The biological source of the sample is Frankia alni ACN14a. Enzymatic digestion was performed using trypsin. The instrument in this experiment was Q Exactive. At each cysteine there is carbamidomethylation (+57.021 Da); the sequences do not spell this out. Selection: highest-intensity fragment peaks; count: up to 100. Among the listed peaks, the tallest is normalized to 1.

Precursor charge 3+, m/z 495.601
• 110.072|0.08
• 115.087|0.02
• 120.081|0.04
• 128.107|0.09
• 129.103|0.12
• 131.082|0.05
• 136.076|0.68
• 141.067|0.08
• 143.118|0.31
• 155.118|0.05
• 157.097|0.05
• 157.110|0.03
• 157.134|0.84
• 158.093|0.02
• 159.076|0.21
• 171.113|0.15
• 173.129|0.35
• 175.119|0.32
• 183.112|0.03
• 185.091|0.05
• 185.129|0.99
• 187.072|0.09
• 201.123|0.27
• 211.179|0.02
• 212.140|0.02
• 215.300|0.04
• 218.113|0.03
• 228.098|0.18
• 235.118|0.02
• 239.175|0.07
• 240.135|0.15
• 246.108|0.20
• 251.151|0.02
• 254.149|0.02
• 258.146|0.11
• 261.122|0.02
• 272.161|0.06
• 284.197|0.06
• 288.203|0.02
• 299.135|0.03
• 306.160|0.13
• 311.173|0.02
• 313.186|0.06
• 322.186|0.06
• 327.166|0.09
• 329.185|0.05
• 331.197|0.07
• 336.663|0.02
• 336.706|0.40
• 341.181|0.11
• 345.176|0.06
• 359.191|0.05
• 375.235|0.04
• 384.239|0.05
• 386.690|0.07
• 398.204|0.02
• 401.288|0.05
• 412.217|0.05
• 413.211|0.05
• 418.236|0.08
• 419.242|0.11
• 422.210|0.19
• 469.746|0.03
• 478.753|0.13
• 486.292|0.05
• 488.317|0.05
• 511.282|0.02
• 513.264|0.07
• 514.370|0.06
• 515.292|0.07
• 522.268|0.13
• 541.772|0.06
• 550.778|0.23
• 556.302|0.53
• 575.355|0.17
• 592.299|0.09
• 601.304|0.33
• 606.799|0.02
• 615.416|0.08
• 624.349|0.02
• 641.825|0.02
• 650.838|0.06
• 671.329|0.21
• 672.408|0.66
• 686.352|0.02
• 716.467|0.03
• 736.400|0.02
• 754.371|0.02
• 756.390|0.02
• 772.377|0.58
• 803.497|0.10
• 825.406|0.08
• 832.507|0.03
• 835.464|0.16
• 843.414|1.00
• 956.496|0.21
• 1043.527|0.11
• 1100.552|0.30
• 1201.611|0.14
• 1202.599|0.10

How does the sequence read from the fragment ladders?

For the precursor at m/z 495.601 in charge state 3+, the neutral mass is 1483.781 Da.

Take water plus a proton (19.018) as the start and read the y series from the C-terminus:
y1 175.119: +156.101 = R
y2 306.160: +131.041 = M
y3 419.242: +113.082 = L/I
y4 556.302: +137.060 = H
y5 671.329: +115.027 = D
y6 772.377: +101.048 = T
y7 843.414: +71.037 = A
y8 956.496: +113.082 = L/I
y9 1043.527: +87.031 = S
y10 1100.552: +57.025 = G
y11 1201.611: +101.059 = T
From the last y ion to the intact peptide (MH+): 283.18 = a gap that this step does not resolve

b series read N-terminus first; origin at a proton (1.007):
b2 185.129: +184.122 = a gap that could be A + L/I
b3 284.197: +99.068 = V

Reading, N- to C-terminus: [gap 184.122]VTGSLATDHLMR (unresolved stretches are given as masses). Mass does not tell L from I, so L stands for either.

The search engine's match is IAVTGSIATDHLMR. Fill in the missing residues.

Gap 184.122 -> IA (184.121)
Peptide mass: 1483.782 Da (calculated).

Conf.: 0.99
Interpreted peaks: y7 at 843.414, b2 at 185.129, a2 at 157.134, y6 at 772.377, y4 at 556.302, int(VT-CO) at 173.129, y11^2 at 601.304, y1 at 175.119, int(AV-CO) at 143.118, y10 at 1100.552, int(VT) at 201.123, y10^2 at 550.778, y5 at 671.329, int(TG) at 159.076, y8 at 956.496, int(TGS) at 246.108, y7^2 at 422.210, int(TGS-H2O) at 228.098, int(AV) at 171.113, int(VTG-H2O) at 240.135, y11 at 1201.611, y8^2 at 478.753, y9^2 at 522.268, y2 at 306.160, y9 at 1043.527, y3 at 419.242, int(VTG) at 258.146, y11-H2O^2 at 592.299, y5-H2O^2 at 327.166, int(TG-H2O) at 141.067, imm H at 110.072, y7-H2O at 825.406, y6^2 at 386.690, y9-H2O^2 at 513.264, y10-H2O^2 at 541.772, b3 at 284.197, y12^2 at 650.838, int(AVT) at 272.161, int(VTGS) at 345.176, int(AVTG) at 329.185, int(TG-CO) at 131.082, int(TGSI) at 359.191, int(VT-H2O) at 183.112, y8-H2O^2 at 469.746, y1-H2O at 157.110, b6-H2O at 511.282, int(HL) at 251.151, int(AVT-H2O) at 254.149, y12-H2O^2 at 641.825, y6-H2O at 754.371, y1-NH3 at 158.093, y13^2 at 686.352
Probable second peptide in the scan: ADSTTLLIR/2 at m/z 495.29, with b2 at 187.072, y2 at 288.203, y3 at 401.288, y4 at 514.370, y5 at 615.416, y6 at 716.467, y7 at 803.497